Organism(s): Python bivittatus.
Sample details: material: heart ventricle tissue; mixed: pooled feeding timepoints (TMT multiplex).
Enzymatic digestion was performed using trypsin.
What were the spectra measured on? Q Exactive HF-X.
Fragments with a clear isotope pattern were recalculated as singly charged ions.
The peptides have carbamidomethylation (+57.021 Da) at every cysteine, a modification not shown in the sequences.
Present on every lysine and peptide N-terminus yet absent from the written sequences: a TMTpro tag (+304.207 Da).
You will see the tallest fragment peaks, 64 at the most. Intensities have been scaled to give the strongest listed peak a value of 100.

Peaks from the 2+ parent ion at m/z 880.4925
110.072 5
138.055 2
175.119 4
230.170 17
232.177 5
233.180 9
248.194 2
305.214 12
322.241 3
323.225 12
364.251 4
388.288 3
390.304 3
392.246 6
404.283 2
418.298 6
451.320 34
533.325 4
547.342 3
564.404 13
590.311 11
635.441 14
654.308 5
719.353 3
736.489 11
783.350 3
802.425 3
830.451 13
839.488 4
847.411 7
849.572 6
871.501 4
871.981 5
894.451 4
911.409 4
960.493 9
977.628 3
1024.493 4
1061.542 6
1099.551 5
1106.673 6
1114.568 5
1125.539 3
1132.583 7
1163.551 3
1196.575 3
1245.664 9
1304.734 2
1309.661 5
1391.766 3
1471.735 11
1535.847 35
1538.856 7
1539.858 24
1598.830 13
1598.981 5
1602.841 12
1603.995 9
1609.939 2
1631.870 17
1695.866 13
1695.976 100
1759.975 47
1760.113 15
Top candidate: SM[Oxidation]DEQLTALK
Est. probability: 0.99
Elemental formula: C63[13C]14H132N14[15N]4O25S
Cleavages seen: 8 of 9
Protein's organism: Python bivittatus
Measured neutral mass: 1758.970 Da
Residues whose order the peaks leave open: M2-D3
Marked peaks:
  305.214 tag ion
  364.251 a1
  392.246 b1
  451.320 y1
  564.404 y2
  590.311 b3-CH4SO
  635.441 y3
  654.308 b3
  719.353 b4-CH4SO
  736.489 y4
  783.350 b4
  847.411 b5-CH4SO
  849.572 y5
  871.981 precursor-NH3^2+
  911.409 b5
  960.493 b6-CH4SO
  977.628 y6
  1024.493 b6
  1061.542 b7-CH4SO
  1106.673 y7
  1125.539 b7
  1132.583 b8-CH4SO
  1196.575 b8
  1245.664 b9-CH4SO
  1304.734 y9-CH4SO
  1309.661 b9
  1759.975 precursor